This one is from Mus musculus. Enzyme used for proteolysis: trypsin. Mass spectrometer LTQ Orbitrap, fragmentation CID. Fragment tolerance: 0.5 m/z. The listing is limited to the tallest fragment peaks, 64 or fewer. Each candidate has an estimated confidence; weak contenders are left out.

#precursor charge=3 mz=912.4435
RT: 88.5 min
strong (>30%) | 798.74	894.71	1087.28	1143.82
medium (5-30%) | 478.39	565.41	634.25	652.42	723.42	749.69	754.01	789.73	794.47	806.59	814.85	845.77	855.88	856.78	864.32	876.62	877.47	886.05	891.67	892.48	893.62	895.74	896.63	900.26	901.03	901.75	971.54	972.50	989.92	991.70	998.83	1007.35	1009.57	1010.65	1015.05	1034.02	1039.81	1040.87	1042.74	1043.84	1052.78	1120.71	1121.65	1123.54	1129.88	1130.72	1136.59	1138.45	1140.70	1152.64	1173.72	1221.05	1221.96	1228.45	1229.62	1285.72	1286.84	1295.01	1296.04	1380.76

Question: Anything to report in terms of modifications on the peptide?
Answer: Yes, it bears propionamide on C22.

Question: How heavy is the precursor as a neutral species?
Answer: The calculation (m/z − 1.00728) × 3 returns 2734.309 Da.

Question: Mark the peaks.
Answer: y4 478.39; y5 652.42; y6 723.42; y7 794.47; y9 1009.57; y10 1140.70; b13 1380.76; b16^2+ 798.74; b17^2+ 864.32; b19^2+ 971.54; b20^2+ 1007.35; b21^2+ 1042.74; b24^2+ 1229.62; y8-H2O 877.47; y9-H2O 991.70; y10-NH3 1123.54; b16-H2O^2+ 789.73; y22^2+ or b11 1138.45; y25^2+ or b25^2+ 1295.01; y9 isotope 1010.65

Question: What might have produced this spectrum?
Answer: FEALAAHDALVELSGAMNTAAC[+71.0371]SLMK
Confidence: strong

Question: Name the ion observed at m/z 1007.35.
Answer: m/z 1007.35: b20^2+, the first 20 residues (FEALAAHDALVELSGAMNTA), charge 2+.

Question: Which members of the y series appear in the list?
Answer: y4, y5, y6, y7, y9 and y10.